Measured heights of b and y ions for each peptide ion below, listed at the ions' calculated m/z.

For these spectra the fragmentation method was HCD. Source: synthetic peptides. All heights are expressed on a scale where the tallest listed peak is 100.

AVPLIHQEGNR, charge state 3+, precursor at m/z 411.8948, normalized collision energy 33
171.113 20 b2
175.119 30 y1
289.162 3 y2
302.146 2 y5^2
346.183 36 y3
370.675 100 y6^2
427.217 20 y7^2
475.226 39 y4
483.759 19 y8^2
532.286 12 y9^2
603.284 83 y5
740.343 88 y6
853.427 37 y7
966.512 12 y8

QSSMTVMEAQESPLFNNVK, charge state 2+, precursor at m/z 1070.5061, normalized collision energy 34
147.113 100 y1
216.098 65 b2
246.181 21 y2
303.130 35 b3
360.224 38 y3
474.267 81 y4
621.336 70 y5
831.472 90 y7
918.504 56 y8
1175.605 24 y10
1246.643 25 y11
1506.726 21 y13

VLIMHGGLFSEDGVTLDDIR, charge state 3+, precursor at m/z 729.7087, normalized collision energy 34
175.119 16 y1
213.160 18 b2
288.203 78 y2
326.244 5 b3
366.698 1 y6^2
403.230 15 y3
411.239 1 b8^2
457.284 1 b4
518.257 24 y4
594.343 7 b5
631.341 27 y5
650.324 2 b12^2
651.365 3 b6
708.386 11 b7
732.389 100 y6
821.470 23 b8
831.457 10 y7
865.921 3 y16^2
888.479 27 y8
968.539 17 b9
1003.505 19 y9
1055.571 5 b10
1132.548 5 y10
1184.613 3 b11
1219.580 5 y11
1299.640 5 b12
1356.662 22 b13
1455.730 2 b14

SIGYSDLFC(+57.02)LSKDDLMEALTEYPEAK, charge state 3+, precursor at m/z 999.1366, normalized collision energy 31
201.123 100 b2
218.150 6 y2
258.145 5 b3
347.193 4 y3
421.208 4 b4
508.240 4 b5
607.309 7 y5
623.267 29 b6
641.305 7 y11^2
736.351 87 y6
1080.005 1 b19^2
1281.603 1 y11
1601.715 4 b14

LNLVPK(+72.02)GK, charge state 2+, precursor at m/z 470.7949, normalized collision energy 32
147.113 44 y1
204.134 5 y2
228.134 61 b2
251.155 22 y4^2
300.689 1 y5^2
341.218 23 b3
369.231 3 b6^2
404.250 6 y3
440.287 2 b4
501.303 100 y4
600.372 17 y5
713.456 16 y6
827.499 4 y7

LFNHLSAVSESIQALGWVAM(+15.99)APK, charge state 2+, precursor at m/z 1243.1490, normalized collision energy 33
147.113 20 y1
244.166 95 y2
261.160 15 b2
315.203 42 y3
375.203 15 b3
462.238 24 y4
512.262 78 b4
533.275 63 y5
625.346 100 b5
632.344 29 y6
694.374 19 y13^2
712.378 44 b6
713.870 11 b13^2
749.388 19 b14^2
783.415 56 b7
818.423 12 y7
834.441 9 b16^2
875.444 42 y8
882.483 91 b8
927.481 7 b17^2
969.515 16 b9
988.528 18 y9
1059.566 19 y10
1098.558 24 b10
1185.590 23 b11
1187.624 16 y11
1298.674 13 b12
1300.708 8 y12
1387.740 14 y13
1426.733 22 b13
1497.770 26 b14
1516.783 8 y14
1603.815 33 y15
1610.854 17 b15
1667.875 15 b16
1702.883 17 y16
1773.920 15 y17
1853.954 13 b17
1860.952 22 y18
1974.036 9 y19